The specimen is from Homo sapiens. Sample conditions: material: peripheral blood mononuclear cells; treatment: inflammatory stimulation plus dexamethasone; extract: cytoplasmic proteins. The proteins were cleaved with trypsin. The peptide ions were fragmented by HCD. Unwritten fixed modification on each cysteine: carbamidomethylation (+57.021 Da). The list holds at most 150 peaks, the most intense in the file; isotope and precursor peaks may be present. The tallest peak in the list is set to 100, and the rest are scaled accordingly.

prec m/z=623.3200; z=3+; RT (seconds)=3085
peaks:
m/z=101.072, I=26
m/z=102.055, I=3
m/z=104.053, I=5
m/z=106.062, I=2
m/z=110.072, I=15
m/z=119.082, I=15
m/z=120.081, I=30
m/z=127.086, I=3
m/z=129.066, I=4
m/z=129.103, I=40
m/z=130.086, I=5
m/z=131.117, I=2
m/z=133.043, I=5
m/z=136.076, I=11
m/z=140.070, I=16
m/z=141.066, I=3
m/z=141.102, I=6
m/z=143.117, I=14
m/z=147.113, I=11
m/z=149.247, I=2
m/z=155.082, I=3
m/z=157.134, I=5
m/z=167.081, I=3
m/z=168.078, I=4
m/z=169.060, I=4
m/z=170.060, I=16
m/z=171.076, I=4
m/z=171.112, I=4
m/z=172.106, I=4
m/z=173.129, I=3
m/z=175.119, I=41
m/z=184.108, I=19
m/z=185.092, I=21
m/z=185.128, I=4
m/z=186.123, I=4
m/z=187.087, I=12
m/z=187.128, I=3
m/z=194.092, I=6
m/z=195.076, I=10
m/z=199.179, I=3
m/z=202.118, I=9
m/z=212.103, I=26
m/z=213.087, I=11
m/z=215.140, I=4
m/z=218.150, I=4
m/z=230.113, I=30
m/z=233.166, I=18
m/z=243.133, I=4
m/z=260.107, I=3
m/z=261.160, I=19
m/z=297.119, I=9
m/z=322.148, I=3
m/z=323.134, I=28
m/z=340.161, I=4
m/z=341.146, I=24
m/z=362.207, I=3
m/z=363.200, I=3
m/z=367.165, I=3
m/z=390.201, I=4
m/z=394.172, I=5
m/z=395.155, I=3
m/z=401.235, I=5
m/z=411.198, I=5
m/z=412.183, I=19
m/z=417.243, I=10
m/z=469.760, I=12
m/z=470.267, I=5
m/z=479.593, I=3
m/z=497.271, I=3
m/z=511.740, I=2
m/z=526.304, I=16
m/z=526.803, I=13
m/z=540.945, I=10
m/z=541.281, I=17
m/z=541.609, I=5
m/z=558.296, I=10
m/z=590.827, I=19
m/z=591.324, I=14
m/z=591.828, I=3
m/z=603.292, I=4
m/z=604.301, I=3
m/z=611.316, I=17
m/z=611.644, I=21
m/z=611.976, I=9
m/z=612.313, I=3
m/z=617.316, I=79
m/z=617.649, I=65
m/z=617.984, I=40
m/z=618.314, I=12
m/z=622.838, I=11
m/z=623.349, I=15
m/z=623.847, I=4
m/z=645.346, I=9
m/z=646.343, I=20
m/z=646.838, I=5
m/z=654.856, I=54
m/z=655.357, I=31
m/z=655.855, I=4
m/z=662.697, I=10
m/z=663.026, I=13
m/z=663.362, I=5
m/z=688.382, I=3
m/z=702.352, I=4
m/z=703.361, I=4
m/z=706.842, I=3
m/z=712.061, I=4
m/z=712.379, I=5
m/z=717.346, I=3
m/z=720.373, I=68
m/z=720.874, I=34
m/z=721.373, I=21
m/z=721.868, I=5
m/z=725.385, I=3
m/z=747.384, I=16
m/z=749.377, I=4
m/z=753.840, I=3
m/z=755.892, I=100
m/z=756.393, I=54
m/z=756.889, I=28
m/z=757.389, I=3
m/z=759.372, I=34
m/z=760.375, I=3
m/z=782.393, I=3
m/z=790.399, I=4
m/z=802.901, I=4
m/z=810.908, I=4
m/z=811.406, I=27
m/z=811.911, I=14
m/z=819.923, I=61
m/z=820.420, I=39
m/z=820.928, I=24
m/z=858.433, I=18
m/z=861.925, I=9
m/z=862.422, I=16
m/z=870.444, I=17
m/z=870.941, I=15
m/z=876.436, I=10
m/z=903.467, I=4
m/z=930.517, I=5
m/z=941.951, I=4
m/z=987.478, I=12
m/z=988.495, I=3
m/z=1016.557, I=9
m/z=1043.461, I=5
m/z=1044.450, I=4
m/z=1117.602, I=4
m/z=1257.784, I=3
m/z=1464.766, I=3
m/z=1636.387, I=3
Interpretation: QTQAMQELHRVELER
How sure: 99%
Modified residues: none; Chemical formula: C77H130N26O26S; Protein match: GTPase IMAP family member 4 (GIMAP4, Q9NUV9); Measured neutral mass: 1866.938 Da; Order not fixed by the main ion series: V11-E12, L13-E14
Matched peaks:
| m/z | ion |
|---|---|
| 101.072 | a1 |
| 102.055 | E immonium |
| 104.053 | M immonium |
| 110.072 | H immonium |
| 175.119 | y1 |
| 202.118 | a2 |
| 212.103 | b2-H2O |
| 213.087 | b2-NH3 |
| 215.140 | int(EL-CO) |
| 230.113 | b2 |
| 243.133 | int(EL) |
| 260.107 | int(MQ) |
| 340.161 | b3-H2O |
| 341.146 | b3-NH3 |
| 401.235 | y6++ |
| 411.198 | b4-H2O |
| 412.183 | b4-NH3 |
| 417.243 | y3 |
| 469.760 | y7++ |
| 526.304 | y8++ |
| 526.803 | y8++ isotope |
| 590.827 | y9++ |
| 591.324 | y9++ isotope |
| 591.828 | y9++ 2nd isotope |
| 603.292 | b10-H2O++ |
| 617.316 | prec-H2O+++ |
| 617.649 | prec-H2O+++ isotope |
| 617.984 | prec-H2O+++ 2nd isotope |
| 618.314 | prec-H2O+++ 3rd isotope |
| 645.346 | y5 |
| 646.343 | y10-NH3++ |
| 654.856 | y10++ |
| 655.357 | y10++ isotope |
| 655.855 | y10++ 2nd isotope |
| 717.346 | b12-H2O++ |
| 720.373 | y11++ |
| 720.874 | y11++ isotope |
| 721.373 | y11++ 2nd isotope |
| 721.868 | y11++ 3rd isotope |
| 747.384 | y12-NH3++ |
| 755.892 | y12++ |
| 756.393 | y12++ isotope |
| 756.889 | y12++ 2nd isotope |
| 757.389 | y12++ 3rd isotope |
| 810.908 | y13-H2O++ |
| 811.406 | y13-NH3++ |
| 811.911 | y13-NH3++ isotope |
| 819.923 | y13++ |
| 820.420 | y13++ isotope |
| 820.928 | y13++ 2nd isotope |
| 861.925 | y14-NH3++ |
| 862.422 | y14-NH3++ isotope |
| 870.444 | y14++ |
| 870.941 | y14++ isotope |